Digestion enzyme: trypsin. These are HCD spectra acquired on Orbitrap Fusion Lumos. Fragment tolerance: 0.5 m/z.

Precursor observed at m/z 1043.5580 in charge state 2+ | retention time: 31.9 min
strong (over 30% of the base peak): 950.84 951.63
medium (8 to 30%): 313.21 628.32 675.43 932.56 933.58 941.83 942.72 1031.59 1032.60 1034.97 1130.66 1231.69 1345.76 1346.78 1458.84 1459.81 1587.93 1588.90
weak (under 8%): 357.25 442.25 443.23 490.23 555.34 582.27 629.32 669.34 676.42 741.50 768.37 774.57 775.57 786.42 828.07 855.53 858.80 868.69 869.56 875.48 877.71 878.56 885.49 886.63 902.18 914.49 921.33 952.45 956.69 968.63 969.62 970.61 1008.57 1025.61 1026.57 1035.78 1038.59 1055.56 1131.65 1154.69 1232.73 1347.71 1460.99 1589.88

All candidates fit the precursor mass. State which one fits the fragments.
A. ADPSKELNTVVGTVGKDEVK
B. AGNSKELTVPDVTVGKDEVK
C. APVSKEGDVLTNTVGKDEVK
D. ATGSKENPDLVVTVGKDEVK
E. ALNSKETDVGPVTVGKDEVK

Which one? A, ADPSKELNTVVGTVGKDEVK.

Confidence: very high
Fragment ions: {"490.23": "y(4)", "675.43": "y(6)", "774.57": "y(7)", "875.48": "y(8)", "932.56": "y(9)", "1031.59": "y(10)", "1130.66": "y(11)", "1231.69": "y(12)", "1345.76": "y(13)", "1458.84": "y(14)", "1587.93": "y(15)", "902.18": "y(17)²⁺", "950.84": "y(18)²⁺", "628.32": "b(6)", "741.50": "b(7)", "855.53": "b(8)", "1055.56": "b(10)", "1154.69": "b(11)", "357.25": "y(3)-H2O", "914.49": "y(9)-H2O", "941.83": "y(18)-H2O²⁺", "1038.59": "b(10)-NH3", "629.32": "b(6) iso1", "676.42": "y(6) iso1", "933.58": "y(9) iso1", "1032.60": "y(10) iso1", "1131.65": "y(11) iso1", "1232.73": "y(12) iso1", "1346.78": "y(13) iso1", "1459.81": "y(14) iso1", "1588.90": "y(15) iso1"}